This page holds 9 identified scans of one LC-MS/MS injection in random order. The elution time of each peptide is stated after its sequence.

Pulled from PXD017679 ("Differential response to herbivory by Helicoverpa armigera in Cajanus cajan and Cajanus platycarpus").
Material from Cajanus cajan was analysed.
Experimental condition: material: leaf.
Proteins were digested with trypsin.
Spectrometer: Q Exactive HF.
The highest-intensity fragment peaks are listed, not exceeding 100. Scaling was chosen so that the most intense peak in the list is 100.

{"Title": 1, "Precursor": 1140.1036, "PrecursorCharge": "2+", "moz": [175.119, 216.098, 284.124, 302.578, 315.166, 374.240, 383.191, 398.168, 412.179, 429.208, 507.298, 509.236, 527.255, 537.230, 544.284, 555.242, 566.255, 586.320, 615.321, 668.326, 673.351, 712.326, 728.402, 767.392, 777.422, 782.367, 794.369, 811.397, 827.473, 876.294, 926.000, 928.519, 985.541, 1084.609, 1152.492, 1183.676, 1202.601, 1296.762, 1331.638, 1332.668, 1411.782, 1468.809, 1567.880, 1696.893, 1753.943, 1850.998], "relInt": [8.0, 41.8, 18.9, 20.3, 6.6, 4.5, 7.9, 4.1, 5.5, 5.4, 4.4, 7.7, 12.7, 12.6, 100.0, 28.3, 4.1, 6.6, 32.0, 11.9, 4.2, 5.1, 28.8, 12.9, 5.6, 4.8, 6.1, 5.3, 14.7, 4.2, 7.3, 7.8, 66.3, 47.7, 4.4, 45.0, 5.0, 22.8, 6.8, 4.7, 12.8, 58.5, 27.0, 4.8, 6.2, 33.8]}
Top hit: TNVNPGEVGDIVVGTVLAPGSQR, 0.99
Identified fragments: 175.119 (y1); 216.098 (b2); 284.124 (PGE internal); 315.166 (b3); 383.191 (PGEV internal); 398.168 (NPGE internal); 412.179 (b4-NH3); 429.208 (b4); 509.236 (b5-NH3); 527.255 (y5-NH3); 544.284 (y5); 555.242 (PGEVGD internal); 566.255 (b6-NH3); 615.321 (y6); 712.326 (b7); 728.402 (y7); 794.369 (b8-NH3); 811.397 (b8); 827.473 (y8); 926.000 (y19²⁺); 928.519 (y9); 985.541 (y10); 1084.609 (y11); 1183.676 (y12); 1296.762 (y13); 1411.782 (y14); 1468.809 (y15); 1567.880 (y16); 1753.943 (y18); 1850.998 (y19)
Probably mixed in: LTYTLDEIEGPFEVSPDGAVK/2 at m/z 1140.57, with 374.240 (y4); 586.320 (y6); 673.351 (y7); 1202.601 (y12); 1331.638 (y13)
Retention time: 98.4 min

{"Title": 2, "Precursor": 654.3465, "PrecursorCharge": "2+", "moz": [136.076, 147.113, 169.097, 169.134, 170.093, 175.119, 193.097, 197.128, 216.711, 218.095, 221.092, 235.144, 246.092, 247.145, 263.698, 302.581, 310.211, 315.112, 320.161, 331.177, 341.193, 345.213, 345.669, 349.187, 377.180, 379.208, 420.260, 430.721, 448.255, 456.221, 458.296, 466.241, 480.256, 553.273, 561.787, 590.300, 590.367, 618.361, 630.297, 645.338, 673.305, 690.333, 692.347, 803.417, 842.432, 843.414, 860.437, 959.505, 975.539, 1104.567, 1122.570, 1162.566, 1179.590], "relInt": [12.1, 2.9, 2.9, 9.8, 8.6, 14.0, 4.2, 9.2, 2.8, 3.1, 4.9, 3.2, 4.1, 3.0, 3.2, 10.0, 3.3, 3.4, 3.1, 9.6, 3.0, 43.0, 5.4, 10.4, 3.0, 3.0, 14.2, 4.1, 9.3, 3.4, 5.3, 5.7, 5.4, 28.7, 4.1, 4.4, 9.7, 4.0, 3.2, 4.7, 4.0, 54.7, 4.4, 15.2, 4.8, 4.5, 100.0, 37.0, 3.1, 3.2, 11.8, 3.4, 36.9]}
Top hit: KGYVGIHSSGFR, 0.99
Identified fragments: 136.076 (imm Y); 169.097 (b2-NH3); 175.119 (y1); 193.097 (GY-CO internal); 221.092 (GY internal); 320.161 (GYV internal); 331.177 (b3-H2O); 345.669 (y6²⁺); 349.187 (b3); 377.180 (GYVG internal); 379.208 (y3); 420.260 (a4); 430.721 (y8²⁺); 448.255 (b4); 466.241 (y4); 480.256 (y9²⁺); 553.273 (y5); 561.787 (y10²⁺); 590.300 (y11²⁺); 590.367 (a6); 618.361 (b6); 645.338 (precursor-H2O²⁺); 673.305 (y6-NH3); 690.333 (y6); 803.417 (y7); 842.432 (y8-H2O); 843.414 (y8-NH3); 860.437 (y8); 959.505 (y9); 1104.567 (y10-H2O); 1122.570 (y10); 1162.566 (y11-NH3); 1179.590 (y11)
Retention time: 36.0 min

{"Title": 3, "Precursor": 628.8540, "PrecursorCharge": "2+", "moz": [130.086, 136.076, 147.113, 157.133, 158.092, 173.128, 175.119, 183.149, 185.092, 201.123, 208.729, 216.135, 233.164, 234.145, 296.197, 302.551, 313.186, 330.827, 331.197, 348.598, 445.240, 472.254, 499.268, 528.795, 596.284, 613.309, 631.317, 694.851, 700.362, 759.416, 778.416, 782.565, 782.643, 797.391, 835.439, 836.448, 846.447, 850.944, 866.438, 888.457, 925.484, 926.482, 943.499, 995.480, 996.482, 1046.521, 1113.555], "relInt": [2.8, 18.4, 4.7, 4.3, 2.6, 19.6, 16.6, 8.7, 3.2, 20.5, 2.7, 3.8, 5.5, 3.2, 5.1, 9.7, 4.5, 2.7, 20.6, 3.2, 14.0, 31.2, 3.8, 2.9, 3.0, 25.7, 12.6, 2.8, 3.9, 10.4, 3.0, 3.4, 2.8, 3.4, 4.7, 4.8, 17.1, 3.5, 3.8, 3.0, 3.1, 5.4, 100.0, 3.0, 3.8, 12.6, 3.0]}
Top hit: LSIPSKWNPSK, 0.99
Identified fragments: 130.086 (y1-NH3); 147.113 (y1); 173.128 (a2); 185.092 (PS internal); 201.123 (b2); 216.135 (y2-H2O); 234.145 (y2); 296.197 (b3-H2O); 313.186 (y3-H2O); 331.197 (y3); 445.240 (y4); 472.254 (y8²⁺); 499.268 (PSKW internal); 528.795 (y9²⁺); 613.309 (y5-H2O); 631.317 (y5); 759.416 (y6); 846.447 (y7); 925.484 (y8-H2O); 943.499 (y8)
Retention time: 57.3 min

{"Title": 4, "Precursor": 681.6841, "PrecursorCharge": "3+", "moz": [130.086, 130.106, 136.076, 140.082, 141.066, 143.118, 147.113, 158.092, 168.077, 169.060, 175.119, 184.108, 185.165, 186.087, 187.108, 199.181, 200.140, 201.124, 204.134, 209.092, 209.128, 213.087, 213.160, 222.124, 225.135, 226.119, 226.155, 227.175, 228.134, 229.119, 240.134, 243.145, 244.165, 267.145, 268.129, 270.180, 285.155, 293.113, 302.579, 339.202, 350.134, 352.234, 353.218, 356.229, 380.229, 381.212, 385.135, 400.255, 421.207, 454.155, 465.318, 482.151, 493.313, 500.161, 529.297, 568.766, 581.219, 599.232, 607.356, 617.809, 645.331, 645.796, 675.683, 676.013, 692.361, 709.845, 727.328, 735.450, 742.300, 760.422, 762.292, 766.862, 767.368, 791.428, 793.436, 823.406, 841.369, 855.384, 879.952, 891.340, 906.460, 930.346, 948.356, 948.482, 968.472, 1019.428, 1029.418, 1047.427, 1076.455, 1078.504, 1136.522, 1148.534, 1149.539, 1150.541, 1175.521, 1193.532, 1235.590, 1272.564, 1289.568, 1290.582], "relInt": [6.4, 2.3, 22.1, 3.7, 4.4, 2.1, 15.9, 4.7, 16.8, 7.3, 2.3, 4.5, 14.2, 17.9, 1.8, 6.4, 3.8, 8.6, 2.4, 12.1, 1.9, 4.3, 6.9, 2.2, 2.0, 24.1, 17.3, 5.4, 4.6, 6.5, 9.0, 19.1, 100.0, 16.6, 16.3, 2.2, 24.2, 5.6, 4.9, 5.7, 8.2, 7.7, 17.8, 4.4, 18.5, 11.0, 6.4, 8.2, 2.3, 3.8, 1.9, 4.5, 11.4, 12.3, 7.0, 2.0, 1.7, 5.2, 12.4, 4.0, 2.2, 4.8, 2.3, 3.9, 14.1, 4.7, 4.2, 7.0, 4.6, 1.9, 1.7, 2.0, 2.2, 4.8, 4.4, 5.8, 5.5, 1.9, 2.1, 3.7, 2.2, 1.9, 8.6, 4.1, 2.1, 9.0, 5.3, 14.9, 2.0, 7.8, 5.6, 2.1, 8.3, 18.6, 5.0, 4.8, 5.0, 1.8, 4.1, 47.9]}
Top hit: QGVIINKPDGDDVYEGVPK, 0.99
Identified fragments: 130.086 (y1-NH3); 136.076 (imm Y); 147.113 (y1); 158.092 (a2); 168.077 (b2-H2O); 169.060 (b2-NH3); 185.165 (VI-CO internal); 186.087 (b2); 199.181 (II-CO internal); 200.140 (IN-CO internal); 213.087 (PD internal); 213.160 (VI internal); 226.155 (y2-H2O); 227.175 (II internal); 228.134 (IN internal); 243.145 (NK internal); 244.165 (y2); 267.145 (b3-H2O); 268.129 (b3-NH3); 270.180 (GVI internal); 285.155 (b3); 293.113 (YE internal); 350.134 (YEG internal); 356.229 (INK internal); 380.229 (b4-H2O); 381.212 (b4-NH3); 385.135 (PDGD internal); 400.255 (y4); 493.313 (b5-H2O); 500.161 (PDGDD internal); 529.297 (y5); 599.232 (PDGDDV internal); 607.356 (b6-H2O); 617.809 (b12-H2O²⁺); 645.796 (y12²⁺); 675.683 (precursor-H2O³⁺); 676.013 (precursor-NH3³⁺); 692.361 (y6); 709.845 (y13²⁺); 735.450 (b7-H2O); 766.862 (y14²⁺); 767.368 (y14²⁺ M+1); 791.428 (y7); 823.406 (y15²⁺); 879.952 (y16²⁺); 906.460 (y8); 1078.504 (y10); 1175.521 (y11-H2O); 1193.532 (y11); 1235.590 (b12-NH3); 1272.564 (y12-H2O); 1290.582 (y12)
Retention time: 59.3 min

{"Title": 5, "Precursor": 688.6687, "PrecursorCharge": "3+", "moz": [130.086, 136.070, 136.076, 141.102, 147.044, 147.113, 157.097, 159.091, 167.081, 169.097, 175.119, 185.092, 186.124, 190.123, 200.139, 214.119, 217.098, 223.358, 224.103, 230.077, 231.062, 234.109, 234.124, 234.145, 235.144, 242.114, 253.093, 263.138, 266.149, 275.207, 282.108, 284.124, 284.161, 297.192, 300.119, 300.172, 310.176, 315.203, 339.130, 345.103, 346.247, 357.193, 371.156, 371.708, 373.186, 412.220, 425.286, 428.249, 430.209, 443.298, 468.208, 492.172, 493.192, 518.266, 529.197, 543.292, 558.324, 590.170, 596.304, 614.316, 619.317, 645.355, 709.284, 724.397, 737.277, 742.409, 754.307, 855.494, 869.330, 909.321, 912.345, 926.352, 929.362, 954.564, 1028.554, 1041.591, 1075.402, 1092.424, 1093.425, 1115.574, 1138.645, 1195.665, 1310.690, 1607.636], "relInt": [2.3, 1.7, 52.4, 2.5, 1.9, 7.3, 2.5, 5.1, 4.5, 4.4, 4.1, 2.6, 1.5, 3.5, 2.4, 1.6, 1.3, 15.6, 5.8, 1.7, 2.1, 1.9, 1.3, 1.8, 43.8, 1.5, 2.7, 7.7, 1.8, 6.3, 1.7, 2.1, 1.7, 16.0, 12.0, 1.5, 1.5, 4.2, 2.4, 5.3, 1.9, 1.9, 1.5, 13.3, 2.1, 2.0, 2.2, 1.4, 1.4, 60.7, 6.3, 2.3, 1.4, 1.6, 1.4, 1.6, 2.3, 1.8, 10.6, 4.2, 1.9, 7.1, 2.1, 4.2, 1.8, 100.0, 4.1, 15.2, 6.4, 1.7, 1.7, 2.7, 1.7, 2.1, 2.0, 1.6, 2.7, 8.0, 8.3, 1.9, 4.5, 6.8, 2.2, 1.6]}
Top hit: YVDDNFDGPSVIPSDPAKK, 0.99
Identified fragments: 130.086 (y1-NH3); 136.076 (imm Y); 141.102 (PA-CO internal); 147.113 (y1); 157.097 (PS-CO internal); 167.081 (PS-H2O internal); 169.097 (PA internal); 185.092 (PS internal); 200.139 (AK internal); 224.103 (GPS-H2O internal); 230.077 (DN internal); 231.062 (DD internal); 235.144 (a2); 242.114 (GPS internal); 263.138 (b2); 266.149 (PSV-H2O internal); 275.207 (y2); 282.108 (PSD-H2O internal); 284.124 (DPA internal); 284.161 (PSV internal); 297.192 (PAK internal); 300.119 (PSD internal); 345.103 (DDN internal); 346.247 (y3); 371.156 (SDPA internal); 371.708 (y7²⁺); 412.220 (DPAK internal); 425.286 (y4-H2O); 428.249 (y8²⁺); 443.298 (y4); 468.208 (PSDPA internal); 492.172 (DDNF internal); 493.192 (b4); 558.324 (y5); 596.304 (PSDPAK internal); 645.355 (y6); 724.397 (y7-H2O); 737.277 (b6-NH3); 742.409 (y7); 754.307 (b6); 855.494 (y8); 869.330 (b7); 909.321 (b8-NH3); 926.352 (b8); 954.564 (y9); 1041.591 (y10); 1092.424 (b10-H2O); 1093.425 (b10-H2O M+1); 1138.645 (y11); 1195.665 (y12); 1310.690 (y13)
Retention time: 63.7 min

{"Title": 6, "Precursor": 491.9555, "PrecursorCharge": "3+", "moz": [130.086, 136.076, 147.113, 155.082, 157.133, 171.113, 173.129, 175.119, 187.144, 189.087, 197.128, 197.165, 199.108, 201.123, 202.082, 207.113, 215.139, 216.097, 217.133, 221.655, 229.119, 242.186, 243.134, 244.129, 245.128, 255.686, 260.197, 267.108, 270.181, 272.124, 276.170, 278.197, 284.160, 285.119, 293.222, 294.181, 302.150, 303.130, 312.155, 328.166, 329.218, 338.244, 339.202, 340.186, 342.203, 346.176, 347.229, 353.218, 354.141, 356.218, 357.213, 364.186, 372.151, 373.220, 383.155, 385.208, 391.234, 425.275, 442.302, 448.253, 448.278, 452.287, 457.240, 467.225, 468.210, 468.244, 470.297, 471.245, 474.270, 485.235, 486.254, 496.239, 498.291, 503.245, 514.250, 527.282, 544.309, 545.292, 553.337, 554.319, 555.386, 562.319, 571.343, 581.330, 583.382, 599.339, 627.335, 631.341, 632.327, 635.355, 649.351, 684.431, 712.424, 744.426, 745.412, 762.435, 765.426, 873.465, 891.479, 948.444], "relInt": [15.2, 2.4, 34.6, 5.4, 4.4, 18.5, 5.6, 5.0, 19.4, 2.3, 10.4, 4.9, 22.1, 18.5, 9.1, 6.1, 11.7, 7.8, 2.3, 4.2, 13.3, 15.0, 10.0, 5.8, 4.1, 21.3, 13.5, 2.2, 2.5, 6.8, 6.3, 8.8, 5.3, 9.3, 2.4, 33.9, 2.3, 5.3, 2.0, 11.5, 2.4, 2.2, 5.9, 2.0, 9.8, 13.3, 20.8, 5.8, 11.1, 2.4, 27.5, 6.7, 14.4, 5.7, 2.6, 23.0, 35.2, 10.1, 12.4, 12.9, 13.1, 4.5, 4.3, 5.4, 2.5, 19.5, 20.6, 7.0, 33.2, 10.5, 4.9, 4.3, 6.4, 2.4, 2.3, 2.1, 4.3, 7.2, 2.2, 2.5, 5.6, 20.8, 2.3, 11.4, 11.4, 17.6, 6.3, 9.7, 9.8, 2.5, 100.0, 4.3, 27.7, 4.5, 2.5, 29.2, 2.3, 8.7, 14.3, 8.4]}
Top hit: LKDILEISNTSLK, 0.99
Identified fragments: 130.086 (y1-NH3); 147.113 (y1); 173.129 (IS-CO internal); 189.087 (TS internal); 201.123 (IS internal); 202.082 (SN internal); 215.139 (LE-CO internal); 216.097 (NT internal); 229.119 (DI internal); 242.186 (b2); 243.134 (LE internal); 244.129 (KD internal); 260.197 (y2); 285.119 (SNT-H2O internal); 303.130 (SNT internal); 329.218 (a3); 339.202 (b3-H2O); 340.186 (b3-NH3); 342.203 (DIL internal); 347.229 (y3); 356.218 (ILE internal); 357.213 (b3); 373.220 (y10³⁺); 442.302 (a4); 448.278 (y4); 452.287 (b4-H2O); 470.297 (b4); 471.245 (DILE internal); 544.309 (y5-H2O); 545.292 (y5-NH3); 555.386 (a5); 562.319 (y5); 583.382 (b5); 631.341 (y6-H2O); 632.327 (y6-NH3); 649.351 (y6); 684.431 (a6); 712.424 (b6); 744.426 (y7-H2O); 745.412 (y7-NH3); 762.435 (y7); 873.465 (y8-H2O); 891.479 (y8)
Retention time: 70.3 min

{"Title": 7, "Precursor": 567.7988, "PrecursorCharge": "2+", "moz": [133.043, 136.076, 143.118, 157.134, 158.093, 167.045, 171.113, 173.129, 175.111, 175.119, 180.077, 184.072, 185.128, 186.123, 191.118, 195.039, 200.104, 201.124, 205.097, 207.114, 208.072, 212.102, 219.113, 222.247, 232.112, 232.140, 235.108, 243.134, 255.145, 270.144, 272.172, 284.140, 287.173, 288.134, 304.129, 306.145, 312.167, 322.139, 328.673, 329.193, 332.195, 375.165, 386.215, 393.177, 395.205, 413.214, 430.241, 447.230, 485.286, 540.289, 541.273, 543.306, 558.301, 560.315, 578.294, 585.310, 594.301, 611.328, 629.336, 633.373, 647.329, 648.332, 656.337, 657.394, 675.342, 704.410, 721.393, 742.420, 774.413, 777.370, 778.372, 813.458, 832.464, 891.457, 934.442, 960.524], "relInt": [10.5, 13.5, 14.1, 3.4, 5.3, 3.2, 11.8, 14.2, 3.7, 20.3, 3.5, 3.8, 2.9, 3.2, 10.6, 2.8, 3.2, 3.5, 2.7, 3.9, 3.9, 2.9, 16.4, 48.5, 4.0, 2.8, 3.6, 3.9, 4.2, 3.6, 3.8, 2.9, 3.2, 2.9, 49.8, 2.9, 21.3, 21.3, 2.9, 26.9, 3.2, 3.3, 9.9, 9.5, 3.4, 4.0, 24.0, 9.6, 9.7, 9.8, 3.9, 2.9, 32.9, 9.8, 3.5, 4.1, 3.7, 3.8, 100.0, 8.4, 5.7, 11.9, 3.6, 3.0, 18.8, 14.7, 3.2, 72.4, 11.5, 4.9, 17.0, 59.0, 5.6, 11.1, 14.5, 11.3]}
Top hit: SSFALAQTPGR, 0.99
Identified fragments: 157.134 (AL-CO internal); 158.093 (y1-NH3); 175.119 (y1); 185.128 (AL internal); 191.118 (FA-CO internal); 200.104 (AQ internal); 207.114 (SF-CO internal); 219.113 (FA internal); 232.140 (y2); 235.108 (SF internal); 288.134 (SFA-H2O internal); 304.129 (b3-H2O); 306.145 (SFA internal); 312.167 (y3-NH3); 322.139 (b3); 329.193 (y3); 332.195 (FAL internal); 375.165 (b4-H2O); 393.177 (b4); 413.214 (y4-NH3); 430.241 (y4); 540.289 (y5-H2O); 541.273 (y5-NH3); 558.301 (y5); 611.328 (y6-H2O); 629.336 (y6); 742.420 (y7); 813.458 (y8); 960.524 (y9)
Retention time: 50.8 min

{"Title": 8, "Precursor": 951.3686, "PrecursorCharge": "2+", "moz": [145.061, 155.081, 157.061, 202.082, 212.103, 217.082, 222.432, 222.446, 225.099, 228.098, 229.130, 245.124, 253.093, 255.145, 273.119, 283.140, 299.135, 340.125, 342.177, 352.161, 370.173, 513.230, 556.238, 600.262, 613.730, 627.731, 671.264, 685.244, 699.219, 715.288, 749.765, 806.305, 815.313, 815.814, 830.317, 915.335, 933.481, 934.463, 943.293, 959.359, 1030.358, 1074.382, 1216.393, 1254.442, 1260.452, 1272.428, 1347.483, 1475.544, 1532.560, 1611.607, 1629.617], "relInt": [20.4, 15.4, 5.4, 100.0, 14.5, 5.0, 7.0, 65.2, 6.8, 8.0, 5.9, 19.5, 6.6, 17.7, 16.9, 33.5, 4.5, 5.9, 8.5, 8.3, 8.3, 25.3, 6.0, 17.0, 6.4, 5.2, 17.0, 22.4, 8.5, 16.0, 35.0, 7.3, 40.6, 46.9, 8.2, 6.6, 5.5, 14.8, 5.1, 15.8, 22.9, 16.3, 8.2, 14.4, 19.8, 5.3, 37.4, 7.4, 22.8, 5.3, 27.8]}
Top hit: SGGAPGGASGEDEDDSHDEL, 0.99
Identified fragments: 145.061 (b2); 155.081 (PG internal); 202.082 (b3); 212.103 (PGG internal); 225.099 (SH internal); 245.124 (a4); 253.093 (HD internal); 273.119 (b4); 283.140 (GGAP internal); 340.125 (DSH internal); 342.177 (a5); 352.161 (b5-H2O); 370.173 (b5); 513.230 (y4); 600.262 (y5); 715.288 (y6); 806.305 (y16-H2O²⁺); 815.313 (y16²⁺); 815.814 (y16²⁺ M+1); 830.317 (y7); 959.359 (y8); 1074.382 (y9); 1260.452 (y11); 1347.483 (y12); 1475.544 (y14); 1532.560 (y15); 1611.607 (y16-H2O); 1629.617 (y16)
Retention time: 37.5 min

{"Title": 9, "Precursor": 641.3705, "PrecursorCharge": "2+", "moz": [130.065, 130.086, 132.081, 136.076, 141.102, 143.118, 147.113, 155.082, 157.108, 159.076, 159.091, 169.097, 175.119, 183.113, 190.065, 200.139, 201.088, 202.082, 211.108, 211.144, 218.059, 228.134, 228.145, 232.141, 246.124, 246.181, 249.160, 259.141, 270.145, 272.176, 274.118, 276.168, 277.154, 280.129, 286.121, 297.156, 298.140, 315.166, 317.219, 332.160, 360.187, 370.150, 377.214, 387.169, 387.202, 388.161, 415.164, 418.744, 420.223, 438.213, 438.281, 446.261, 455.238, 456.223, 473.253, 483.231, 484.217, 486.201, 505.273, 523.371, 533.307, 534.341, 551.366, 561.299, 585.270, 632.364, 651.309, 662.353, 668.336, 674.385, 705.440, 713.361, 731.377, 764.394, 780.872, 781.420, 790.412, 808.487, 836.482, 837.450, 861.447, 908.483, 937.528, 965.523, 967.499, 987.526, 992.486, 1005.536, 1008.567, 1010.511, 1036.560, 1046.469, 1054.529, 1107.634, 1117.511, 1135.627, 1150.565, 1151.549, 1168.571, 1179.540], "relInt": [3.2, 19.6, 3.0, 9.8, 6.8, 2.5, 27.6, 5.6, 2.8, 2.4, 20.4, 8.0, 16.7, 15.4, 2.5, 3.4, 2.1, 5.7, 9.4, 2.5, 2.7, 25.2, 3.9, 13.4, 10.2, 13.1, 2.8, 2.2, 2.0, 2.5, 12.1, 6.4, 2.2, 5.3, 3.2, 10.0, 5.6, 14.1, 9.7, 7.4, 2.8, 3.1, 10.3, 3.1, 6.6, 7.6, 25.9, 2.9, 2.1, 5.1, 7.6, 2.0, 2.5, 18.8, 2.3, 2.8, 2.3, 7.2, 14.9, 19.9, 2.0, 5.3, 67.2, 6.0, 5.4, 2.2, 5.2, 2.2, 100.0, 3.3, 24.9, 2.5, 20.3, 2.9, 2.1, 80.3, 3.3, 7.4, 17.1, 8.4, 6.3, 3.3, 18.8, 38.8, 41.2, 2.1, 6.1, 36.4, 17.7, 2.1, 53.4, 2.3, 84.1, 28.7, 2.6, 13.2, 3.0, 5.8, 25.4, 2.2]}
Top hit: RAPLIPGMEAVK, 0.99
Identified fragments: 130.086 (y1-NH3); 147.113 (y1); 228.145 (b2); 246.181 (y2); 286.121 (PGM internal); 317.219 (y3); 415.164 (PGME internal); 418.744 (b8²⁺); 438.281 (b4); 446.261 (y4); 486.201 (PGMEA internal); 523.371 (a5); 534.341 (b5-NH3); 551.366 (b5); 585.270 (PGMEAV internal); 632.364 (precursor-H2O²⁺); 705.440 (b7); 713.361 (y7-H2O); 731.377 (y7); 808.487 (a8); 836.482 (b8); 937.528 (a9); 965.523 (b9); 1008.567 (a10); 1036.560 (b10); 1107.634 (a11); 1135.627 (b11)
Probably mixed in: INSWIYQTTR/2 at m/z 641.33, with 175.119 (y1); 228.134 (b2); 276.168 (y2); 315.166 (b3); 377.214 (y3); 505.273 (y4); 668.336 (y5); 781.420 (y6); 967.499 (y7); 1054.529 (y8); 1168.571 (y9)
Retention time: 62.5 min